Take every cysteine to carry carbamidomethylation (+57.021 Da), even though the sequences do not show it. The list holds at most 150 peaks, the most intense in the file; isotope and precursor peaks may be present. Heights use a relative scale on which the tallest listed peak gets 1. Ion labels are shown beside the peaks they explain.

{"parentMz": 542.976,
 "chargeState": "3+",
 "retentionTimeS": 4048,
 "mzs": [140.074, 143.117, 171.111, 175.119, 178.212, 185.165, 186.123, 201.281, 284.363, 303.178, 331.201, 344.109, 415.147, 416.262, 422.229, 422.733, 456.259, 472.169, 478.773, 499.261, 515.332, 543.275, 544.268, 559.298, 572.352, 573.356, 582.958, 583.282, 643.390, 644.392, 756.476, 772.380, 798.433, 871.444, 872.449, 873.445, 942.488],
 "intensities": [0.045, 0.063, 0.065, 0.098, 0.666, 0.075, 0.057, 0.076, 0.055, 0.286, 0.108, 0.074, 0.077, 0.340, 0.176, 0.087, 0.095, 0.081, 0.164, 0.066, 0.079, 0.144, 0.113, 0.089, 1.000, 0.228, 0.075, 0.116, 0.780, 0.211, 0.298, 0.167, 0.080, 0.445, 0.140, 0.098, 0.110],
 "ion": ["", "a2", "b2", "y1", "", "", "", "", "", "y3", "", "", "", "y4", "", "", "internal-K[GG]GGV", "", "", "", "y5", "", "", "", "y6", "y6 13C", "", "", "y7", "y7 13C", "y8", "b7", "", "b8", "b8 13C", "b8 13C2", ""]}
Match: IGMNK[GG]GGVLAGVIGAR (confident)
Modifications: a diglycine remnant of ubiquitin on K5
Elemental formula: C69H123N23O20S
Intensity explained: 63%
Cleavages seen: 9 of 15
Organism: Homo sapiens
Neutral mass: 1625.906 Da
Residues the ladder does not order: I1-G2, M3-G7, G14-A15

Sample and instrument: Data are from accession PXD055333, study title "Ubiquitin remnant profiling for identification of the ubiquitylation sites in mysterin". Organism of origin: Homo sapiens. Experimental condition: strain: HEK293T; material: cells; genotype: mysterin RING finger and RZ finger mutant (H4014N/H4509A) overexpression; extract: K-ε-GG ubiquitin remnant peptide enrichment. Proteolysis was carried out with trypsin. Instrument = Orbitrap Fusion Lumos; fragmentation = HCD.